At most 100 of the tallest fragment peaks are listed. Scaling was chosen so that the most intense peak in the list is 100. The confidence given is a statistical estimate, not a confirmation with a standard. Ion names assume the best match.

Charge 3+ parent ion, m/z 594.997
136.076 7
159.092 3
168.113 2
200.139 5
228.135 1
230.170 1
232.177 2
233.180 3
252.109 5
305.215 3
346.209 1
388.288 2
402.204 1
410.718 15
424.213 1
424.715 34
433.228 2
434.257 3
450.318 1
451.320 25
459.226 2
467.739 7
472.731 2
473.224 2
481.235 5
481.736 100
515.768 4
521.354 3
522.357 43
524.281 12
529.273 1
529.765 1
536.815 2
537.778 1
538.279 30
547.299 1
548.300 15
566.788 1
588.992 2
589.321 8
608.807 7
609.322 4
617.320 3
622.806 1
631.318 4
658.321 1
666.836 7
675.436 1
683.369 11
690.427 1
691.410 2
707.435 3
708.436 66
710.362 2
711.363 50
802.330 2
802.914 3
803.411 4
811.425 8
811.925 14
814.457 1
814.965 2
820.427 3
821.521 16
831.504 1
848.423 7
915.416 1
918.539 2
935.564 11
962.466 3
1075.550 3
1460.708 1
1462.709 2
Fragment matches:
y1+: 451.320
y2+: 522.357
y3+: 708.436
y4+: 821.521
y5+: 935.564
y6++: 536.815
b1+: 434.257
b2+: 548.300
b3+: 711.363
b4+: 848.423
b4++: 424.715
b5+: 962.466
b5++: 481.736
b6+: 1075.550
b6++: 538.279
b7++: 631.318
b8++: 666.836
y3-H2O+: 690.427
y3-NH3+: 691.410
y3-NH3++: 346.209
y5-NH3+: 918.539
b5-H2O++: 472.731
b5-NH3++: 473.224
b6-H2O++: 529.273
b6-NH3++: 529.765
b7-NH3++: 622.806
b8-NH3++: 658.321
a3+: 683.369
a4+: 820.427
p-H2O+++: 588.992
p-NH3+++: 589.321
int NI-CO: 200.139
int NI: 228.135
int HN: 252.109
imm(Y): 136.076
imm(W): 159.092
whole tag: 305.215
Shortlist:
1) [TMTpro]-ENYHNIWAK[TMTpro] (very strong)
Chemical formula: C70[13C]14H125N17[15N]4O21; Matched intensity: 79%; Bonds covered: 8 of 8; Precursor neutral mass: 1781.969 Da; Specificity: one end was not made by the enzyme; Order not shown by the fragments: none

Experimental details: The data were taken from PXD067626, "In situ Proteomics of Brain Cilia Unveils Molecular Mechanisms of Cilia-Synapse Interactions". Organism: Mus musculus. Streptavidin bead enrichment of biotinylated proteins, on-bead trypsin digestion, TMTpro labelling, pooling, high-pH reversed-phase fractionation (6 or 12 fractions); nanoLC on Accucore C18 with FAIMS on Orbitrap Exploris 480 or Ascend, HCD MS2. The peptides come from proteins digested with trypsin. Tandem mass spectra were obtained by HCD.